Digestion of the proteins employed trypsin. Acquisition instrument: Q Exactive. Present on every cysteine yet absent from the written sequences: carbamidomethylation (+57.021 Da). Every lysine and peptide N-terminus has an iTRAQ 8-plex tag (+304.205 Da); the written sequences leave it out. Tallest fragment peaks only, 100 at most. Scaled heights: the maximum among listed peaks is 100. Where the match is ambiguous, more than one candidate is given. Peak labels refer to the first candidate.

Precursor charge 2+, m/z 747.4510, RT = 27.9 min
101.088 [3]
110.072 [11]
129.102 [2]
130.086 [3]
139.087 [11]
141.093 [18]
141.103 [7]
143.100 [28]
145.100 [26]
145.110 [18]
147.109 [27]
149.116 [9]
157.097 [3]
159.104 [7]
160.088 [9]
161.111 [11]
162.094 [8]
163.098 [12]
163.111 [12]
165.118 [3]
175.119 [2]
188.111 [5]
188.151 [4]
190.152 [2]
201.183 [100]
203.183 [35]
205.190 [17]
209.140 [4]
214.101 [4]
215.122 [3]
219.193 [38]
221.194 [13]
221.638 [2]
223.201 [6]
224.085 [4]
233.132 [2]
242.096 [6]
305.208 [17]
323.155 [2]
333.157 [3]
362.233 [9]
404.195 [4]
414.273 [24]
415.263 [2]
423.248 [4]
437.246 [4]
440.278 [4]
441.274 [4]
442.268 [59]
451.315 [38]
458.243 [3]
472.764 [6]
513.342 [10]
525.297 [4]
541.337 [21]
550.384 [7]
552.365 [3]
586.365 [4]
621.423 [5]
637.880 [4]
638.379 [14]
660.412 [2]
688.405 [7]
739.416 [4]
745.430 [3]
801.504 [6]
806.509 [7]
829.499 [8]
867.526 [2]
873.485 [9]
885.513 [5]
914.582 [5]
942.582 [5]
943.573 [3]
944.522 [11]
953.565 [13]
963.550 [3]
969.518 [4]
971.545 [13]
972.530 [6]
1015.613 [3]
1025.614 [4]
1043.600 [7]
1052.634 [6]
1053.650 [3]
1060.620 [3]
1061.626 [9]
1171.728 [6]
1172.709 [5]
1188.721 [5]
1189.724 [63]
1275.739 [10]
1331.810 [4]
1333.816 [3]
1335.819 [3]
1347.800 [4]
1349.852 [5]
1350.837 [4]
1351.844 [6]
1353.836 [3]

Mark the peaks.
* 451.315 = y1 +K
* 550.384 = y2 +V
* 621.423 = y3 +A
* 806.509 = y5 +GQ
* 953.565 = y6 +F
* 1052.634 = y7 +V
* 442.268 = b1 +H
* 541.337 = b2 +V
* 688.405 = b3 +F
* 745.430 = b4 +G
* 873.485 = b5 +Q
* 437.246 = b5²⁺
* 944.522 = b6 +A
* 472.764 = b6²⁺
* 1043.600 = b7 +V
* 414.273 = a1
* 513.342 = a2
* 660.412 = a3
* 333.157 = FGQ internal
* 110.072 = immonium H

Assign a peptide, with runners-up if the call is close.
HVFGQAVK, 0.99

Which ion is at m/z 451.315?
The ion y1 accounts for m/z 451.315: the last residue (K), charge 1+.

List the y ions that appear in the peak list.
y1, y2, y3, y5, y6 and y7.

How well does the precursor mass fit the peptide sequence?
Taking 747.4561 as the calculated m/z, the error equals -6.8 ppm.